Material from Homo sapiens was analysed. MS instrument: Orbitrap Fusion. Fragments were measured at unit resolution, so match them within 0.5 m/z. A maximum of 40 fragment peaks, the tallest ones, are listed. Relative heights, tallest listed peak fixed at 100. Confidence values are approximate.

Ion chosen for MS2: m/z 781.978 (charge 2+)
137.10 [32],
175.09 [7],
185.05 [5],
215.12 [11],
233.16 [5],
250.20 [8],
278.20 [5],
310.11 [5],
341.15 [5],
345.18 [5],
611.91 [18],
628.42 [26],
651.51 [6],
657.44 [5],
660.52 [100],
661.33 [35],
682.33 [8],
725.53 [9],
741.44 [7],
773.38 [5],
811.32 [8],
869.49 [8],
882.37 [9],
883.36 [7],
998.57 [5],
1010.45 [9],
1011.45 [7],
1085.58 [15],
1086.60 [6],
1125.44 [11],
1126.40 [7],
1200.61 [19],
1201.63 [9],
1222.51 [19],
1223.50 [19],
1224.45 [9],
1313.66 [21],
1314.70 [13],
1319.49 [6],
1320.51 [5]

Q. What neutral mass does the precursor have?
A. 1561.941 Da, i.e. (m/z − 1.00728) × 2.

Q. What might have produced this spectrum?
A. LK(+8)LDSEQLPLR(+10)PK(+8) - 99%

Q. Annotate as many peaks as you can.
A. 628.42 = y5, 741.44 = y6, 869.49 = y7, 998.57 = y8, 1085.58 = y9, 1200.61 = y10, 1313.66 = y11, 657.44 = y11^2, 725.53 = y12^2, 250.20 = b2, 137.10 = y1-H2O, 233.16 = b2-NH3, 345.18 = b3-H2O, 1086.60 = y9 13C, 1201.63 = y10 13C, 1314.70 = y11 13C

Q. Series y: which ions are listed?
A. y5, y6, y7, y8, y9, y10, y11 and y12.

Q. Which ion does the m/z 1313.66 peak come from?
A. That peak, m/z 1313.66, is y11: the last 11 residues (LDSEQLPLRPK), charge 1+.

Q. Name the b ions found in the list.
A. b2.